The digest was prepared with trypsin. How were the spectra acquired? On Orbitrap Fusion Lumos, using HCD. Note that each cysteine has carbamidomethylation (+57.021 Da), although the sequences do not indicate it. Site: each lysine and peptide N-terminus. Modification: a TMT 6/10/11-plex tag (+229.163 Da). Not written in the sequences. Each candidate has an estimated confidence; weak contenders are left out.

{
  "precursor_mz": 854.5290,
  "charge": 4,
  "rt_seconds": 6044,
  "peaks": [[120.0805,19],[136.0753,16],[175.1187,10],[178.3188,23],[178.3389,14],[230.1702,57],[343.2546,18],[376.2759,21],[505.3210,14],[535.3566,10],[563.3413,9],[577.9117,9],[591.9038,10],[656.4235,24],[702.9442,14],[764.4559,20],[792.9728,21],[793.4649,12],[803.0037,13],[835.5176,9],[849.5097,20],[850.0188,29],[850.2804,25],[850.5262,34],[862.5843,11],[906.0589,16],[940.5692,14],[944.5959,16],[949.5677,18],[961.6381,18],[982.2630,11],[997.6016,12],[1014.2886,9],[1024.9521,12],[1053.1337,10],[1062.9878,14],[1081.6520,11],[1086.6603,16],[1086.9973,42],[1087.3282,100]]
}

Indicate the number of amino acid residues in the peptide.
Number of residues: 23.

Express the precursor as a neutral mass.
Taking the proton mass 1.00728 off the m/z and then multiplying by 4 gives 3414.087 Da.

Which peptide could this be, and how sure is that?
LQALGKIESEGLLSLTTQLVKEK
Reliability: very high
Also possible: none close

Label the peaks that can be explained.
230.1702 = tag ion, 343.2546 = b1, 376.2759 = y1, 505.3210 = y2, 535.3566 = b6++, 591.9038 = b7++, 656.4235 = b8++, 702.9442 = y8++, 764.4559 = b10++, 792.9728 = b11++, 803.0037 = y10++, 849.5097 = b12++, 850.0188 = precursor-H2O++++, 850.2804 = precursor-NH3++++, 850.5262 = y11-H2O++, 862.5843 = y3, 906.0589 = b13++, 940.5692 = b14-H2O++, 944.5959 = y13++, 949.5677 = b14++, 961.6381 = y4, 982.2630 = y21+++, 997.6016 = b15-NH3++, 1024.9521 = y22+++